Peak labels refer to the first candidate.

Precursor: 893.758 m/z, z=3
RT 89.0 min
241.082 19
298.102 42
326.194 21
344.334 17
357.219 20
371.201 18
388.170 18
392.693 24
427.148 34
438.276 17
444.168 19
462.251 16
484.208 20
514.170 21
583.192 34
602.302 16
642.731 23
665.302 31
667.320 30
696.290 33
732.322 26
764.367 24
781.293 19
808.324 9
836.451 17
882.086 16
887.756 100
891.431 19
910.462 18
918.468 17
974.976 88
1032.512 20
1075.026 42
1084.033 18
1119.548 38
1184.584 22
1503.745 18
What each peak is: 887.756: precursor-H2O 3+ | 974.976: y(16) 2+ | 1075.026: y(18) 2+ | 298.102: b(3)-NH3 | 427.148: b(4)-NH3 | 665.302: y(5) | 764.367: y(6) | 514.170: b(5)-NH3 | 444.168: b(4)
Candidate: QGEESSIEDLMDLVQQIVSFHM[Oxidation]K
Assignment confidence: strong
PTMs: oxidation on M22; Chemical formula: C114H183N29O41S2; Calculated monoisotopic mass: 2678.2568 Da; Explained intensity: 41%; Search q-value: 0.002; Measured neutral mass: 2678.252 Da; Order not shown by the fragments: Q1-E4, S6-I7, E8-I17, S19-K23

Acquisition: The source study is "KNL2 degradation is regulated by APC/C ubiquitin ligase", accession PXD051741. Sample origin: Arabidopsis thaliana. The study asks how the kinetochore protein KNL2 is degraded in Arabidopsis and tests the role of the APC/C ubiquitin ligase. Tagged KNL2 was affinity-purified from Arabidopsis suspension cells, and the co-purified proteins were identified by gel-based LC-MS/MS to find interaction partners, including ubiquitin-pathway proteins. Experimental condition: extract: IgG bead affinity purification, in-gel tryptic digest. Digestion protease: trypsin. MS used: maXis.